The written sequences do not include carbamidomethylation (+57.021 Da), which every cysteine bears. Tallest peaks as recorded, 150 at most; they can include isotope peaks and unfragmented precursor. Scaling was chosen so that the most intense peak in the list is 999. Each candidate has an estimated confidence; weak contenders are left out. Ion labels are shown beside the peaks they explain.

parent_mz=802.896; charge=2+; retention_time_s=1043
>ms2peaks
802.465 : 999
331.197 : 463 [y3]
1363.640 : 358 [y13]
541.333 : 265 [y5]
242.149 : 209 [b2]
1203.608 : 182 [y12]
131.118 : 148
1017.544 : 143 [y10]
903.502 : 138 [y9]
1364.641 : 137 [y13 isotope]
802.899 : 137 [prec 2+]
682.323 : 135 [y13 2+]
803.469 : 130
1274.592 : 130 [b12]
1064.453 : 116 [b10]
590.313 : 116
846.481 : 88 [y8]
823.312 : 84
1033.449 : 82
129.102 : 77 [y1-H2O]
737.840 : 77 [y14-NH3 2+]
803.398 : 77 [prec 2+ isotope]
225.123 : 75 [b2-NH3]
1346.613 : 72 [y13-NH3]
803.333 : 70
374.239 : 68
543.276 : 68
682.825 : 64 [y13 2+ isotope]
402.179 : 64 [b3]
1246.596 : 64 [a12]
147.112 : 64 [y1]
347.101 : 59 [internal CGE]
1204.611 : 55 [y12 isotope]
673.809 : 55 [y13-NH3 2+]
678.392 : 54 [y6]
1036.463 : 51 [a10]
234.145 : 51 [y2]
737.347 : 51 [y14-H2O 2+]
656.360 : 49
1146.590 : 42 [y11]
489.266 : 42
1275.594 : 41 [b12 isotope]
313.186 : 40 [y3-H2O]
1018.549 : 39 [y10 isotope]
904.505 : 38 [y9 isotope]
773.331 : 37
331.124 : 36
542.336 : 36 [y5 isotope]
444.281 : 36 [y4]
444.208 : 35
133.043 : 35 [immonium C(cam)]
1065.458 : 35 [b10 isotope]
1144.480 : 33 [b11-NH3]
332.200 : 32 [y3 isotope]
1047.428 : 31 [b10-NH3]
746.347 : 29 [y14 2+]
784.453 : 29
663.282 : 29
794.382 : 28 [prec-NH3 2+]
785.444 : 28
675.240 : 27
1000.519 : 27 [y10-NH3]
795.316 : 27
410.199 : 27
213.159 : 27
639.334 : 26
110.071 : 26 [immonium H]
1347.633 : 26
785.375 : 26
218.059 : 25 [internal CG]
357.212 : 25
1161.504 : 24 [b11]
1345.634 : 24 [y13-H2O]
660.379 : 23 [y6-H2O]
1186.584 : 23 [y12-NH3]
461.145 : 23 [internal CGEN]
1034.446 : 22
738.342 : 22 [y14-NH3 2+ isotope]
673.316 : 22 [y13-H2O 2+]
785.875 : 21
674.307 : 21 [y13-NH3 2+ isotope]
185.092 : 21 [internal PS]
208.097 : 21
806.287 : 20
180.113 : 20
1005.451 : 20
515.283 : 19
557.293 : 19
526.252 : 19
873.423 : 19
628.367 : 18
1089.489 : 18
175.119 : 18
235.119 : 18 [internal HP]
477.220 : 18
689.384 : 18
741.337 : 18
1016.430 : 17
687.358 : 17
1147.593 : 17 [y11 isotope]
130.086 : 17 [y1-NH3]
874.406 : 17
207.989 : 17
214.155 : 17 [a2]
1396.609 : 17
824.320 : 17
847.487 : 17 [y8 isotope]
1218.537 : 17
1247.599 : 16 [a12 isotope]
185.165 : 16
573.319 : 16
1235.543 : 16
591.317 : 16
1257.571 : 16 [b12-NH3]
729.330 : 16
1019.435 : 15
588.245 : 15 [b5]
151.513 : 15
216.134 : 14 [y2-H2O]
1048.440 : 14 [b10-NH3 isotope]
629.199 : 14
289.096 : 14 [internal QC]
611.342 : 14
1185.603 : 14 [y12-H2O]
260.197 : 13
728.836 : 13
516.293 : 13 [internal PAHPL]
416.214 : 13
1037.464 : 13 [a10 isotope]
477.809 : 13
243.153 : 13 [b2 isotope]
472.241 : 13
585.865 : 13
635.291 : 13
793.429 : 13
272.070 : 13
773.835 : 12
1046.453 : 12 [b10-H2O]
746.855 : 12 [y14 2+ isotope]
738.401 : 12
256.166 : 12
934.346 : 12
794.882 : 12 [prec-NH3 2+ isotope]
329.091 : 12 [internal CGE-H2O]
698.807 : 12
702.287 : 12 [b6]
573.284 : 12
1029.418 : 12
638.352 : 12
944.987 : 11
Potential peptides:
1. LQCGENGPAHPLPSK [confident, 99%]
Molecular formula: C68H109N21O22S
Monoisotopic mass: 1603.7777 Da
Explained intensity: 60%
From protein: Protein TANC1 (TANC1, Q9C0D5)
Residues: 1609-1623
Protein's organism: Homo sapiens
Measured neutral mass: 1603.777 Da

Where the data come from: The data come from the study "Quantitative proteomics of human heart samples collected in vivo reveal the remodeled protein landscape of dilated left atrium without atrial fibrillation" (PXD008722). The sample originates from Homo sapiens. Sample conditions: material: right atrium biopsy; clinical group: mitral valve regurgitation; fraction: 2. Peptides were generated by digestion with trypsin. The spectra come from Q Exactive, and fragmentation was by HCD.